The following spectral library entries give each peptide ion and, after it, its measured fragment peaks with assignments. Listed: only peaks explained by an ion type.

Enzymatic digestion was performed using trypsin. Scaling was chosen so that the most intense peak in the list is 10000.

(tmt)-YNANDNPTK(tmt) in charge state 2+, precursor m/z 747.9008
<peaks>
230.170/10000 whole tag,
574.375/5594 y3,
807.381/5402 b5,
376.274/4337 y1,
688.416/4165 y4,
507.274/2863 b2,
393.232/2595 b1,
921.423/2546 b6,
739.386/2425 parent-NH3^2,
365.238/1869 a1,
692.352/1285 b4,
578.312/1273 b3,
550.315/1157 a3,
479.281/713 a2,
671.389/704 y4-NH3,
803.441/632 y5,
477.322/630 y2,
1102.558/621 y8,
917.481/548 y6,
790.356/528 b5-NH3,
988.517/517 y7,
904.393/422 b6-NH3,
136.075/408 immonium Y,
1085.539/408 y8-NH3
</peaks>
Match confidence: very high, 99%

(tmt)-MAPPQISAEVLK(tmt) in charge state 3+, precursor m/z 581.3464
<peaks>
432.247/10000 b2,
376.275/5879 y1,
489.359/5718 y2,
754.410/5225 b5,
230.170/2472 whole tag,
588.427/2262 y3,
529.300/1959 b3,
717.469/1376 y4,
323.171/1263 internal PPQ,
361.210/1230 b1,
875.539/926 y6,
159.076/855 internal SA,
788.506/826 y5,
288.119/724 internal SAE,
726.417/717 a5,
183.113/701 internal IS-H2O,
201.087/575 internal AE,
201.123/550 internal IS,
226.118/520 internal PQ,
404.252/479 a2,
867.492/402 b6,
173.092/346 internal AE-CO
</peaks>
Match confidence: very high, 99%